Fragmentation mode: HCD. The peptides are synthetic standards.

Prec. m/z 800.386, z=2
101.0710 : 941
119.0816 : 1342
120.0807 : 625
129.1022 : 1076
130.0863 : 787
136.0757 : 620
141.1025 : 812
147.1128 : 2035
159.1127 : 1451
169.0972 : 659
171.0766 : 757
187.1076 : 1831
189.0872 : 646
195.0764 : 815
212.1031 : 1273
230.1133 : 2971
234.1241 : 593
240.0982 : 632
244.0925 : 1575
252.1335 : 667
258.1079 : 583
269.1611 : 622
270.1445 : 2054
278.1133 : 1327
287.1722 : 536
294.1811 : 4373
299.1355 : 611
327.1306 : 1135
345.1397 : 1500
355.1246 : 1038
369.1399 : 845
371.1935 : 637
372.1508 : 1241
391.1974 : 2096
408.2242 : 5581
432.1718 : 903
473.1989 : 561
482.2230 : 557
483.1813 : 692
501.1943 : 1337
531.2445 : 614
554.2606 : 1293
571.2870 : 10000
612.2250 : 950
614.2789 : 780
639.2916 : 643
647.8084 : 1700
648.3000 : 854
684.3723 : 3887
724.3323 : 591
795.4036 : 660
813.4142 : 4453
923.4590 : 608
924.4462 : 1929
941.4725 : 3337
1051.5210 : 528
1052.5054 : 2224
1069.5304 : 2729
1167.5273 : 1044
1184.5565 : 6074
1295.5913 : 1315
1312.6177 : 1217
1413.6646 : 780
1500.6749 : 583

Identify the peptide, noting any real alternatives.
VSTQDQQEIYNFK [0.99]

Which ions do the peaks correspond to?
{"147.1128": "y1", "294.1811": "y2", "408.2242": "y3", "571.2870": "y4", "684.3723": "y5", "813.4142": "y6", "941.4725": "y7", "1069.5304": "y8", "1184.5565": "y9", "1312.6177": "y10", "1413.6646": "y11", "187.1076": "b2", "531.2445": "b5", "129.1022": "y1-H2O", "130.0863": "y1-NH3", "391.1974": "y3-NH3", "554.2606": "y4-NH3", "795.4036": "y6-H2O", "923.4590": "y7-H2O", "924.4462": "y7-NH3", "1051.5210": "y8-H2O", "1052.5054": "y8-NH3", "1167.5273": "y9-NH3", "1295.5913": "y10-NH3", "647.8084": "y10-H2O^2+", "648.3000": "y10-NH3^2+", "169.0972": "b2-H2O", "270.1445": "b3-H2O", "159.1127": "a2", "171.0766": "ST-H2O internal", "189.0872": "ST internal", "212.1031": "TQ-H2O internal", "230.1133": "TQ internal", "240.0982": "QE-H2O internal", "244.0925": "QD internal", "258.1079": "QE internal", "278.1133": "YN internal", "327.1306": "TQD-H2O internal", "345.1397": "TQD internal", "371.1935": "QEI internal", "372.1508": "QDQ internal", "432.1718": "STQD internal", "473.1989": "TQDQ internal", "501.1943": "DQQE internal", "101.0710": "immonium Q", "120.0807": "immonium F", "136.0757": "immonium Y"}

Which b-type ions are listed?
b2 and b5.